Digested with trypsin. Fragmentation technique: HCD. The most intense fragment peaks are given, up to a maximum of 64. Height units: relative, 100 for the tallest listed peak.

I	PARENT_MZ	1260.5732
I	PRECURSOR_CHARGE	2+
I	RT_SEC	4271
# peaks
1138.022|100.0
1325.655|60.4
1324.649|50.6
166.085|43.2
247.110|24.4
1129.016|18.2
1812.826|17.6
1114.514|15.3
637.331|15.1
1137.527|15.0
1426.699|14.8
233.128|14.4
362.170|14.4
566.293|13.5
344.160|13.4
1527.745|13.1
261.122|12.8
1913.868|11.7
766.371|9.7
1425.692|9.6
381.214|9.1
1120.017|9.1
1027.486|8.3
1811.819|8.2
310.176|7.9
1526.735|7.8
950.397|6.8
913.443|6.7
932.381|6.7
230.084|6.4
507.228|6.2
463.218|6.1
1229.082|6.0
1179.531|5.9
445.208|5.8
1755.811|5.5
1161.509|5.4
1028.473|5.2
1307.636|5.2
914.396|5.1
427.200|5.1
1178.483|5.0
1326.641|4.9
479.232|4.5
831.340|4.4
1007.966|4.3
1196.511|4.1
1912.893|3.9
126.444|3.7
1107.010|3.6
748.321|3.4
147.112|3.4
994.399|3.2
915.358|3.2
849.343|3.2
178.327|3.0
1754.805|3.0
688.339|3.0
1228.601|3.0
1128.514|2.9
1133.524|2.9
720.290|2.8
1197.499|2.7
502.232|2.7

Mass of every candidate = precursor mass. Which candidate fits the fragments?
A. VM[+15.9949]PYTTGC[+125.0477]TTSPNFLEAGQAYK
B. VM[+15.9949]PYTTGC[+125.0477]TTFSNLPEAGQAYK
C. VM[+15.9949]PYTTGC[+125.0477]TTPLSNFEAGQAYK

Best fit: C
Tally of matched b and y ions: 18 for A, 18 for B and 21 for C.

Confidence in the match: high
Fragment matches: 147.112 = y1 +K, 310.176 = y2 +Y, 381.214 = y3 +A, 566.293 = y5 +GQ, 637.331 = y6 +A, 766.371 = y7 +E, 913.443 = y8 +F, 1027.486 = y9 +N, 1114.514 = y10 +S, 1324.649 = y12 +PL, 1425.692 = y13 +T, 1526.735 = y14 +T, 1811.819 = y16 +GC[+125.0477], 1912.893 = y17 +T, 1137.527 = y20²⁺ +PYT, 247.110 = b2 +VM[+15.9949], 344.160 = b3 +P, 507.228 = b4 +Y, 994.399 = b8, 1196.511 = b10 +TT, 1754.805 = b15, 1307.636 = y12-NH3, 1128.514 = y20-H2O²⁺, 1129.016 = y20-NH3²⁺, 748.321 = b7-H2O, 1178.483 = b10-H2O, 479.232 = a4, 362.170 = PYT internal, 463.218 = PYTT internal, 1325.655 = y12 isotope, 1426.699 = y13 isotope, 1527.745 = y14 isotope, 1755.811 = b15 isotope, 1812.826 = y16 isotope